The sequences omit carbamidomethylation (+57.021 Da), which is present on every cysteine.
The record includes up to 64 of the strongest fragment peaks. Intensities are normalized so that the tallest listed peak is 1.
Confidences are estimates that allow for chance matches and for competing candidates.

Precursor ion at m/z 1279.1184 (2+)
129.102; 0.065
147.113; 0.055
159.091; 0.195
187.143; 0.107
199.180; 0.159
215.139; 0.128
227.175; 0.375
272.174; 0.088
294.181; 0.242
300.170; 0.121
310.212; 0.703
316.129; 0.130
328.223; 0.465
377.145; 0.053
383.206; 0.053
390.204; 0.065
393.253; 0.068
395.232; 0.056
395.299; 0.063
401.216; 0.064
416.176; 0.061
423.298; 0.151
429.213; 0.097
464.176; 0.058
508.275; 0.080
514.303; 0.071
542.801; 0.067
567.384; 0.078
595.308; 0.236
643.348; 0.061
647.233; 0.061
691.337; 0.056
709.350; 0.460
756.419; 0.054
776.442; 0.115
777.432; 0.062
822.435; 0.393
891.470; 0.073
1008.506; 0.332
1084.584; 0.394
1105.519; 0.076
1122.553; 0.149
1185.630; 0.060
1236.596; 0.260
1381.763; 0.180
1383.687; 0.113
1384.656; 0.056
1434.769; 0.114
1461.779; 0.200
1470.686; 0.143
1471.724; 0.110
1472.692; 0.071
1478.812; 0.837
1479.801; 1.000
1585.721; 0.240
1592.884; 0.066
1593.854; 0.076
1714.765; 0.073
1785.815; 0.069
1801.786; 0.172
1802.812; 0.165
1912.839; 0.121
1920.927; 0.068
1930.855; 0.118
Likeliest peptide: ILTIWESEDSFNNWLNSDVFK, 0.99
Elemental formula: C118H169N27O37 | Monoisotopic mass: 2556.2173 Da | Error: +1.9 ppm | Protein match: Heme oxygenase (staphylobilin-producing) 2 (isdI, Q99X56) | Organism: Staphylococcus aureus
Labelled peaks:
| m/z | ion |
|---|---|
| 129.102 | y1-H2O |
| 147.113 | y1 |
| 159.091 | imm W |
| 187.143 | internal LT-CO |
| 199.180 | a2 |
| 215.139 | internal LT |
| 227.175 | b2 |
| 272.174 | internal IW-CO |
| 294.181 | y2 |
| 300.170 | internal IW |
| 310.212 | b3-H2O |
| 316.129 | internal WE |
| 328.223 | b3 |
| 383.206 | internal TIW-H2O |
| 393.253 | y3 |
| 401.216 | internal TIW |
| 416.176 | internal NSDV |
| 423.298 | b4-H2O |
| 429.213 | internal IWE |
| 464.176 | internal DSFN |
| 508.275 | y4 |
| 514.303 | internal LTIW |
| 595.308 | y5 |
| 691.337 | y6-H2O |
| 709.350 | y6 |
| 756.419 | b6 |
| 822.435 | y7 |
| 1008.506 | y8 |
| 1105.519 | y9-NH3 |
| 1122.553 | y9 |
| 1236.596 | y10 |
| 1383.687 | y11 |
| 1470.686 | y12 |
| 1585.721 | y13 |
| 1714.765 | y14 |
| 1801.786 | y15 |
| 1912.839 | y16-H2O |
| 1930.855 | y16 |

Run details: In terms of species, the sample is from Staphylococcus aureus. The enzyme used for digestion was trypsin. Acquisition instrument: Orbitrap Fusion Lumos.